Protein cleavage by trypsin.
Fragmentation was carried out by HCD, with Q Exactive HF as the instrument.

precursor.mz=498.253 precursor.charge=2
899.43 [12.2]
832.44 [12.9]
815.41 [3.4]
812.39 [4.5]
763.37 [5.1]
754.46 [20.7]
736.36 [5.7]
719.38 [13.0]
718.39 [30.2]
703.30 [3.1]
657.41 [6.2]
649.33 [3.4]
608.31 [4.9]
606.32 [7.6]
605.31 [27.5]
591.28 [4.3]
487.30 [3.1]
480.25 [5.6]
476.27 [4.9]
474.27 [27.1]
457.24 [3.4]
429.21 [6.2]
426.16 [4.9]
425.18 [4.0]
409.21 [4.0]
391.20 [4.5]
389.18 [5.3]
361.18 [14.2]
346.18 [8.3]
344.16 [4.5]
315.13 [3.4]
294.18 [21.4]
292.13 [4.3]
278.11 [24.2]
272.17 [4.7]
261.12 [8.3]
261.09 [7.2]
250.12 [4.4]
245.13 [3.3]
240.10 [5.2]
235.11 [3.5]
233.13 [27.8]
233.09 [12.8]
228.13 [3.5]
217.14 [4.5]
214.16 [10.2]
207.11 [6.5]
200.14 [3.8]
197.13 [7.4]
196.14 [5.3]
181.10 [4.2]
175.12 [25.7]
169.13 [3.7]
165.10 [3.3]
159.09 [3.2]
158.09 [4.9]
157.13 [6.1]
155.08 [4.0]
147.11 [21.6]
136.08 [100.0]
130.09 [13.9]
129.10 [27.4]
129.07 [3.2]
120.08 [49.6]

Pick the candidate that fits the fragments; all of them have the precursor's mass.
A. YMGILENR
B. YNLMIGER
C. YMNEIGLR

YNLMIGER, labeled B. b and y ions that find a matching peak: 2 for A, 8 for B and 3 for C.

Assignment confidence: 99%
Annotated peaks:
175.12	y1
361.18	y3
474.27	y4
605.31	y5
718.39	y6
832.44	y7
278.11	b2
391.20	b3
158.09	y1-NH3
344.16	y3-NH3
457.24	y4-NH3
815.41	y7-NH3
261.09	b2-NH3
250.12	a2
200.14	int NL-CO
217.14	int LM-CO
228.13	int NL
245.13	int LM
136.08	immonium Y